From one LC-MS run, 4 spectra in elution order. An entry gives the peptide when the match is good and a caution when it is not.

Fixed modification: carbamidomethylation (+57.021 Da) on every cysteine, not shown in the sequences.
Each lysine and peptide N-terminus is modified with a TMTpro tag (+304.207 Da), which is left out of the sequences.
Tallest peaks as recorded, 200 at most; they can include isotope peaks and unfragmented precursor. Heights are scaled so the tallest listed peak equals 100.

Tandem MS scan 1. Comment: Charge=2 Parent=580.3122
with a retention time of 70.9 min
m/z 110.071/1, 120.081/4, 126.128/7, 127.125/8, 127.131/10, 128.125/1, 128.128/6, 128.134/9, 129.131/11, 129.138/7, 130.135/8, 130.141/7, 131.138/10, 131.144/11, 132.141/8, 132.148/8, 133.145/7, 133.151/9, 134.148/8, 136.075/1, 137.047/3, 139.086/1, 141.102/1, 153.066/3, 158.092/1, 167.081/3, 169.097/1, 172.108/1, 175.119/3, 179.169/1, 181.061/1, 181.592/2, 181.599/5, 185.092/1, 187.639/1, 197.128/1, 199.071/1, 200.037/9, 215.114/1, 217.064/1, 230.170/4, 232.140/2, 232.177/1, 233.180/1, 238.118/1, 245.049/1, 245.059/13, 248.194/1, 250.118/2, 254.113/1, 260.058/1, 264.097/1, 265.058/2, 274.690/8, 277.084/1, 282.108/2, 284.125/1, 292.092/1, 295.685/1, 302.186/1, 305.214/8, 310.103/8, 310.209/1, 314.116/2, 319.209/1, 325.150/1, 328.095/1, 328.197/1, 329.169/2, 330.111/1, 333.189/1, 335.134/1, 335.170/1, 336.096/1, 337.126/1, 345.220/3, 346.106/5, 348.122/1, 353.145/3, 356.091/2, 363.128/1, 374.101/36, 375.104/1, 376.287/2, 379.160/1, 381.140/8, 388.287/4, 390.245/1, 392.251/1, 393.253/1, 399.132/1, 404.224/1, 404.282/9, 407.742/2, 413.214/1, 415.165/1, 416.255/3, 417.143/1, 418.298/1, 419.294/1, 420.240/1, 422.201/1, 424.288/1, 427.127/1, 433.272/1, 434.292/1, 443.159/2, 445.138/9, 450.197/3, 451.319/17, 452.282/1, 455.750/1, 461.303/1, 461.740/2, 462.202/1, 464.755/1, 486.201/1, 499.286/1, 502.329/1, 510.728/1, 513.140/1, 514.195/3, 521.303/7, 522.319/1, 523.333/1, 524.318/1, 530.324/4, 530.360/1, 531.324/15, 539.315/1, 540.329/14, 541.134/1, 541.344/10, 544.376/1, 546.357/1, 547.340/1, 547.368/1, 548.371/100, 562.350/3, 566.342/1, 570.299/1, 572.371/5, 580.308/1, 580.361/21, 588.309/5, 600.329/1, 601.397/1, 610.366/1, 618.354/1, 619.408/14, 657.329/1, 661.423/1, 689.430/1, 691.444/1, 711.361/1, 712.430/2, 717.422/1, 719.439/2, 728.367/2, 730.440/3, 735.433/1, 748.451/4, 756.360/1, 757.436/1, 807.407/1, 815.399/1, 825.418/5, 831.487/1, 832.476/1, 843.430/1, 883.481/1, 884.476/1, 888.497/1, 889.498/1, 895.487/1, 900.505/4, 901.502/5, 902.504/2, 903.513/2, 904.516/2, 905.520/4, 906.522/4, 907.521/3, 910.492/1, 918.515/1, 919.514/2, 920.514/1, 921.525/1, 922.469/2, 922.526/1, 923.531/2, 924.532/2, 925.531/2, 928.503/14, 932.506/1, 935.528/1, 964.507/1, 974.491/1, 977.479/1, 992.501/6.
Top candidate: FS(ph)PVLGR
Assignment confidence: 0.90
Molecular formula: C44[13C]7H84N11[15N]2O15P; Precursor error: -2.1 ppm; Share of listed intensity explained: 28%; Source protein: Aladin (Aaas, P58742); Residues: 494-500; Order taken from the database: P3-V4
Marked peaks:
175.119  y1
232.140  y2
345.220  y3
541.344  y5
452.282  b1
815.399  b4
158.092  y1-NH3
215.114  y2-NH3
328.197  y3-NH3
524.318  y5-NH3
610.366  y6-H3PO4
521.303  b2-H3PO4
618.354  b3-H3PO4
717.422  b4-H3PO4
424.288  a1
531.324  precursor-H3PO4 2+
580.308  precursor 2+
120.081  F immonium
305.214  intact tag
126.128  reporter ion
127.125  reporter ion
127.131  reporter ion
128.125  reporter ion
128.128  reporter ion
128.134  reporter ion
129.131  reporter ion
129.138  reporter ion
130.135  reporter ion
130.141  reporter ion
131.138  reporter ion
131.144  reporter ion
132.141  reporter ion
132.148  reporter ion
133.145  reporter ion
133.151  reporter ion
134.148  reporter ion

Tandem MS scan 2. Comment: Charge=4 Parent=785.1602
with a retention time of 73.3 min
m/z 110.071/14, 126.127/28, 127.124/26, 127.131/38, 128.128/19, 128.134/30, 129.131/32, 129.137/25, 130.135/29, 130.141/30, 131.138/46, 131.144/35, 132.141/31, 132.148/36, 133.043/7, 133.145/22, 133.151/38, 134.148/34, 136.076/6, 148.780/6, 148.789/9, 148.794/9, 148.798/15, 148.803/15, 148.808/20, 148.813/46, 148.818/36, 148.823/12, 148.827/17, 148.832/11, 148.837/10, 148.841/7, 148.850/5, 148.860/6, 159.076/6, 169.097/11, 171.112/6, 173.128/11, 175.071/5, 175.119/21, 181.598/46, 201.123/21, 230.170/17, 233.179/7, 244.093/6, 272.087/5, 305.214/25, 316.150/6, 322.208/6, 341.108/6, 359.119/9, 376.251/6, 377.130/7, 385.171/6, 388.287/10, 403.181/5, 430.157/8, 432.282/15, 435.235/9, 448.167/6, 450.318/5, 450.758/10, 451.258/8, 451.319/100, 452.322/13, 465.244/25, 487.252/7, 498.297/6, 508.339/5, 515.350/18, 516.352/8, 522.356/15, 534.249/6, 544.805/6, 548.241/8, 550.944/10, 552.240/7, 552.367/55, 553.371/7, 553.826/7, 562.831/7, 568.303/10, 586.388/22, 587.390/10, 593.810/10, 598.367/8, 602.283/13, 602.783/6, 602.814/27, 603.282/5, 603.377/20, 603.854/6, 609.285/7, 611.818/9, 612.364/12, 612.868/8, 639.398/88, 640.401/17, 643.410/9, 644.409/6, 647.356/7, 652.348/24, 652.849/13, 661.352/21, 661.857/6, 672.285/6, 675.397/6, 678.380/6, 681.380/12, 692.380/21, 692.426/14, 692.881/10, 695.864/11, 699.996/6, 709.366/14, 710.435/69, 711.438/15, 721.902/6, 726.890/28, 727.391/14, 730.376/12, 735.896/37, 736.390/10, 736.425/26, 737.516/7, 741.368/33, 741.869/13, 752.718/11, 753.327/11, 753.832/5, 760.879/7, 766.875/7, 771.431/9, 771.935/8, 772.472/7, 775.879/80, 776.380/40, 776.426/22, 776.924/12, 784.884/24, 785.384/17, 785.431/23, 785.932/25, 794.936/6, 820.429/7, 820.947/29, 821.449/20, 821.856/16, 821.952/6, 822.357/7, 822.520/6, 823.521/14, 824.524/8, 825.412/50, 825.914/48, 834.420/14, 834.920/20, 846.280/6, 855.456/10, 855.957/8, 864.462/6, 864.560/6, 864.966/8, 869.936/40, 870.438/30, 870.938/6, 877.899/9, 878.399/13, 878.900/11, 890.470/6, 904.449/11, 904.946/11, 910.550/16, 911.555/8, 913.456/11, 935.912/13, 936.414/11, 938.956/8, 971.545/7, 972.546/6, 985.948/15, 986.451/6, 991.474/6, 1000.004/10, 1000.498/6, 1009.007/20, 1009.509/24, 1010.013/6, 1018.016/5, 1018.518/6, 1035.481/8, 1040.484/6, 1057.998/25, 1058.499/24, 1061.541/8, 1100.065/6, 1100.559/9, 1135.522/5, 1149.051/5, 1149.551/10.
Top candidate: KGS(ph)SSSVCSVASSSDISLASTK
Assignment confidence: 0.85
Alternatives: KGSS(ph)SSVCSVASSSDISLASTK [0.10]
The peaks do not settle the modification site.
Molecular formula: C109[13C]21H225N28[15N]6O49PS; Precursor error: -0.9 ppm; Share of listed intensity explained: 61%; Source protein: E3 ubiquitin-protein ligase HECTD1 (Hectd1, Q69ZR2); Residues: 1387-1408; Order taken from the database: G2-S5, S9-V10, S13-D15
Marked peaks (best match):
451.319  y1
552.367  y2
639.398  y3
710.435  y4
823.521  y5
910.550  y6
735.896  y12 2+
737.516  b1
568.303  b5 2+
611.818  b6 2+
661.352  b7 2+
741.368  b8 2+
834.420  b10 2+
869.936  b11 2+
913.456  b12 2+
1057.998  b15 2+
692.426  y4-H2O
726.890  y12-H2O 2+
776.426  y13-H2O 2+
432.282  b3-H3PO4 2+
562.831  b6-H3PO4 2+
602.814  b6-H2O 2+
612.364  b7-H3PO4 2+
652.348  b7-H2O 2+
692.380  b8-H3PO4 2+
775.879  b9-H2O 2+
825.412  b10-H2O 2+
820.947  b11-H3PO4 2+
864.462  b12-H3PO4 2+
904.449  b12-H2O 2+
991.474  b14-H2O 2+
1009.007  b15-H3PO4 2+
1149.051  b17-H2O 2+
1149.551  b17-NH3 2+
159.076  internal AS
171.112  internal VA
173.128  internal IS-CO
175.071  internal SS
201.123  internal IS
316.150  internal SDI
377.130  internal SSSD
403.181  internal SSDI
133.043  C(cam) immonium
305.214  intact tag
126.127  reporter ion
127.124  reporter ion
127.131  reporter ion
128.128  reporter ion
128.134  reporter ion
129.131  reporter ion
129.137  reporter ion
130.135  reporter ion
130.141  reporter ion
131.138  reporter ion
131.144  reporter ion
132.141  reporter ion
132.148  reporter ion
133.145  reporter ion
133.151  reporter ion
134.148  reporter ion
452.322  y1 isotope
553.371  y2 isotope
612.868  b7-H3PO4 2+ isotope
640.401  y3 isotope
652.849  b7-H2O 2+ isotope
661.857  b7 2+ isotope
692.881  b8-H3PO4 2+ isotope
711.438  y4 isotope
727.391  y12-H2O 2+ isotope
741.869  b8 2+ isotope
776.380  b9-H2O 2+ isotope
776.924  y13-H2O 2+ isotope
821.449  b11-H3PO4 2+ isotope
821.952  b11-H3PO4 2+ 2nd isotope
824.524  y5 isotope
825.914  b10-H2O 2+ isotope
834.920  b10 2+ isotope
864.966  b12-H3PO4 2+ isotope
870.438  b11 2+ isotope
870.938  b11 2+ 2nd isotope
904.946  b12-H2O 2+ isotope
911.555  y6 isotope
1009.509  b15-H3PO4 2+ isotope
1010.013  b15-H3PO4 2+ 2nd isotope
1058.499  b15 2+ isotope

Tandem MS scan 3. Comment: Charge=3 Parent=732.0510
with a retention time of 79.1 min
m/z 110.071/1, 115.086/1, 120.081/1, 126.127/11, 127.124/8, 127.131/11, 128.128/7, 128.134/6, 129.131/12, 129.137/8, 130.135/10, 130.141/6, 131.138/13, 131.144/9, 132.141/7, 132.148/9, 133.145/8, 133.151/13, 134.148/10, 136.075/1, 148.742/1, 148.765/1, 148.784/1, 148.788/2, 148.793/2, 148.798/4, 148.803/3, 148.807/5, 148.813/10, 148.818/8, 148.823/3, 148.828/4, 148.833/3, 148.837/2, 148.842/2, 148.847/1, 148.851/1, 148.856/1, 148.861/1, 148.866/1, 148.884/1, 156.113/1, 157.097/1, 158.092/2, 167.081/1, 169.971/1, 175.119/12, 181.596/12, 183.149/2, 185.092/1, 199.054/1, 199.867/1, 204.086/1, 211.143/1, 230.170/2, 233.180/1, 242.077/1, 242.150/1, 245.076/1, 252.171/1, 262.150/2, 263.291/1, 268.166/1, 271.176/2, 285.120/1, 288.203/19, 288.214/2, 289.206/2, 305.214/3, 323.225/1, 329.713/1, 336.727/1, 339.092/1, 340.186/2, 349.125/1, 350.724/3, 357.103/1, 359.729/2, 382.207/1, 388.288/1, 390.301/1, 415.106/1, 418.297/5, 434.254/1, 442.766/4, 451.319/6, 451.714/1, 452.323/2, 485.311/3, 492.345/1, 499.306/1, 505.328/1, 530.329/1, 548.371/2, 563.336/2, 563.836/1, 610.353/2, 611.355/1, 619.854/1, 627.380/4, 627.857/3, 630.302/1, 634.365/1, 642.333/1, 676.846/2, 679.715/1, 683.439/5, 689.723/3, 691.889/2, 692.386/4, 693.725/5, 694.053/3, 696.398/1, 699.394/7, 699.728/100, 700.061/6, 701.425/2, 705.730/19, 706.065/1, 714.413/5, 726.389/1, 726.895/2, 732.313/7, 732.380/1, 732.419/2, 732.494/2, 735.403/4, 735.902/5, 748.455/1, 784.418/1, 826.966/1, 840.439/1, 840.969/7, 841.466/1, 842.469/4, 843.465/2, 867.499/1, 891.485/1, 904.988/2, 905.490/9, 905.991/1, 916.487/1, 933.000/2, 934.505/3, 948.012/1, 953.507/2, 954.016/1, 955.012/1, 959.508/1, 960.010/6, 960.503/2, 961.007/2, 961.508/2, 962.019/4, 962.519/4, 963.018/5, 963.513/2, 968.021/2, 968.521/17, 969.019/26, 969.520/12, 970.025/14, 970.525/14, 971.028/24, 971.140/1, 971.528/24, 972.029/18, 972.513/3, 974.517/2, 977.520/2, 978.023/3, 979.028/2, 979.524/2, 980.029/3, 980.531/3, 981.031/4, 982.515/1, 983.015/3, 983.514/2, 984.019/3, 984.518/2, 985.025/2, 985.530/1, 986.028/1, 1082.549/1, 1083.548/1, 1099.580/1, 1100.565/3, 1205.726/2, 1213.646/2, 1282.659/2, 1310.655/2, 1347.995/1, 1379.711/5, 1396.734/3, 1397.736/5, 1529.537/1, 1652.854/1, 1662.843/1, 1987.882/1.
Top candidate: LGS(ph)RPSIQEQSPLELR
Assignment confidence: 0.80
Alternatives: LGSRPS(ph)IQEQSPLELR [0.10]
The peaks do not settle the modification site.
Source protein: Xin actin-binding repeat-containing protein 1 (Xirp1, O70373); Residues: 203-218
Marked peaks (best match):
175.119  y1
288.203  y2
530.329  y4
627.380  y5
714.413  y6
842.469  y7
1099.580  y9
1396.734  y12
418.297  b1
676.846  b9 2+
158.092  y1-NH3
271.176  y2-NH3
610.353  y5-NH3
696.398  y6-H2O
953.507  y8-H2O
1082.549  y9-NH3
1282.659  y11-NH3
1379.711  y12-NH3
350.724  b4-H3PO4 2+
442.766  b6-H3PO4 2+
499.306  b7-H3PO4 2+
563.336  b8-H3PO4 2+
627.857  b9-H3PO4 2+
691.889  b10-H3PO4 2+
735.403  b11-H3PO4 2+
904.988  b14-H3PO4 2+
390.301  a1
699.394  precursor-H3PO4 3+
340.186  internal PLE
305.214  intact tag
126.127  reporter ion
127.124  reporter ion
127.131  reporter ion
128.128  reporter ion
128.134  reporter ion
129.131  reporter ion
129.137  reporter ion
130.135  reporter ion
130.141  reporter ion
131.138  reporter ion
131.144  reporter ion
132.141  reporter ion
132.148  reporter ion
133.145  reporter ion
133.151  reporter ion
134.148  reporter ion
289.206  y2 isotope
563.836  b8-H3PO4 2+ isotope
611.355  y5-NH3 isotope
735.902  b11-H3PO4 2+ isotope
843.465  y7 isotope
1083.548  y9-NH3 isotope
1397.736  y12 isotope

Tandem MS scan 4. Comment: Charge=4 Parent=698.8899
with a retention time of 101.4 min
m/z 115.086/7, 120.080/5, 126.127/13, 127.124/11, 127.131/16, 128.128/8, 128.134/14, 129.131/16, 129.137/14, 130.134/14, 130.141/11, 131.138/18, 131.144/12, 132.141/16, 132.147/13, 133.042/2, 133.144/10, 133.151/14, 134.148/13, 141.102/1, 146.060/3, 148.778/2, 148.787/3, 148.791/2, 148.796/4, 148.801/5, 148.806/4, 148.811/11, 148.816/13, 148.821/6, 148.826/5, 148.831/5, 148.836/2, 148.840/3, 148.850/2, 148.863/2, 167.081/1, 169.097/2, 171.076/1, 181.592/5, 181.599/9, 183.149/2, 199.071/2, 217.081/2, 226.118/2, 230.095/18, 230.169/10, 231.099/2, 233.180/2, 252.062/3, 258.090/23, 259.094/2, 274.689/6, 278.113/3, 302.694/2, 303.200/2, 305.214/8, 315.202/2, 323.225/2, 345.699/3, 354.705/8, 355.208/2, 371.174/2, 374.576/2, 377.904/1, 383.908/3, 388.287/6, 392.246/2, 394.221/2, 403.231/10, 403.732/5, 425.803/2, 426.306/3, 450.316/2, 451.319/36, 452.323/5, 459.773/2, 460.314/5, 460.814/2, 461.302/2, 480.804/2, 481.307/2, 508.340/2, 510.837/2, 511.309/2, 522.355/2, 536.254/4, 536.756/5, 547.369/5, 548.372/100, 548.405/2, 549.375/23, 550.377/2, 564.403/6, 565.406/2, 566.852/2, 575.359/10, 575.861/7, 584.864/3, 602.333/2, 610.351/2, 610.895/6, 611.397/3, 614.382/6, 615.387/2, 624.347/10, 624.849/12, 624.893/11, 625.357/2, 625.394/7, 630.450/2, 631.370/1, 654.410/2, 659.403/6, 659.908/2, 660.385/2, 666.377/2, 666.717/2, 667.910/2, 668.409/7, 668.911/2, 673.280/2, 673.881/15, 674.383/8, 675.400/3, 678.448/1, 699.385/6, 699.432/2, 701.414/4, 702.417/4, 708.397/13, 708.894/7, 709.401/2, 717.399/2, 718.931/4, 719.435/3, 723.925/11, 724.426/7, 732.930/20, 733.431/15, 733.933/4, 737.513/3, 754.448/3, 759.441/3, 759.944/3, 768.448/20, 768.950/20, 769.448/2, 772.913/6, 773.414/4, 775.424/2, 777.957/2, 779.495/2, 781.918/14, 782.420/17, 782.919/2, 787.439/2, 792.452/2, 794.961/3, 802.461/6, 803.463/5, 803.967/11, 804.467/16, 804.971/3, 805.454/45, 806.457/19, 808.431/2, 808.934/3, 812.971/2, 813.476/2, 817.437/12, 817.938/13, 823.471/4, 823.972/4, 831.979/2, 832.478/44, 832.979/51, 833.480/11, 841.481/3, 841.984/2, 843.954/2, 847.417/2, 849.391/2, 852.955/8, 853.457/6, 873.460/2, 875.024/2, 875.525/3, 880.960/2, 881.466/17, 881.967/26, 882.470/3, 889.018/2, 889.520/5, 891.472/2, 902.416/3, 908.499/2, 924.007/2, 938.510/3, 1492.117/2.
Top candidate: KIS(ph)TEVSEAAGLLPCPK
Assignment confidence: 0.95
Molecular formula: C102[13C]21H210N23[15N]6O38PS; Precursor error: -2.6 ppm; Share of listed intensity explained: 73%; Order taken from the database: S3-E5
Marked peaks:
451.319  y1
548.372  y2
274.689  y2 2+
708.397  y3
354.705  y3 2+
805.454  y4
403.231  y4 2+
459.773  y5 2+
737.513  b1
425.803  b2 2+
624.347  b5 2+
673.881  b6 2+
717.399  b7 2+
781.918  b8 2+
817.437  b9 2+
852.955  b10 2+
881.466  b11 2+
787.439  y4-H2O
460.314  b3-H3PO4 2+
510.837  b4-H3PO4 2+
575.359  b5-H3PO4 2+
624.893  b6-H3PO4 2+
668.409  b7-H3PO4 2+
732.930  b8-H3PO4 2+
772.913  b8-H2O 2+
768.448  b9-H3PO4 2+
808.431  b9-H2O 2+
803.967  b10-H3PO4 2+
843.954  b10-H2O 2+
832.478  b11-H3PO4 2+
889.018  b12-H3PO4 2+
199.071  internal SE-H2O
217.081  internal SE
230.095  internal PC-CO
231.099  internal TE
258.090  internal PC
371.174  internal LPC
133.042  C(cam) immonium
305.214  intact tag
126.127  reporter ion
127.124  reporter ion
127.131  reporter ion
128.128  reporter ion
128.134  reporter ion
129.131  reporter ion
129.137  reporter ion
130.134  reporter ion
130.141  reporter ion
131.138  reporter ion
131.144  reporter ion
132.141  reporter ion
132.147  reporter ion
133.144  reporter ion
133.151  reporter ion
134.148  reporter ion
259.094  internal PC isotope
355.208  y3 2+ isotope
403.732  y4 2+ isotope
452.323  y1 isotope
460.814  b3-H3PO4 2+ isotope
549.375  y2 isotope
550.377  y2 2nd isotope
575.861  b5-H3PO4 2+ isotope
624.849  b5 2+ isotope
625.394  b6-H3PO4 2+ isotope
668.911  b7-H3PO4 2+ isotope
674.383  b6 2+ isotope
709.401  y3 isotope
733.431  b8-H3PO4 2+ isotope
733.933  b8-H3PO4 2+ 2nd isotope
768.950  b9-H3PO4 2+ isotope
769.448  b9-H3PO4 2+ 2nd isotope
773.414  b8-H2O 2+ isotope
782.420  b8 2+ isotope
782.919  b8 2+ 2nd isotope
804.467  b10-H3PO4 2+ isotope
804.971  b10-H3PO4 2+ 2nd isotope
806.457  y4 isotope
817.938  b9 2+ isotope
832.979  b11-H3PO4 2+ isotope
833.480  b11-H3PO4 2+ 2nd isotope
853.457  b10 2+ isotope
881.967  b11 2+ isotope
882.470  b11 2+ 2nd isotope

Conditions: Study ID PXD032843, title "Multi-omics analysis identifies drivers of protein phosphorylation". The sample under study is from Mus musculus. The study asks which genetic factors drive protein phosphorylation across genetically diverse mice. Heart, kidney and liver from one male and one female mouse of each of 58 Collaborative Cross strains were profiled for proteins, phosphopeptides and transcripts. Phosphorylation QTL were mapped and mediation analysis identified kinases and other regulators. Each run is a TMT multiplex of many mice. Digested with trypsin. Which fragmentation method? HCD.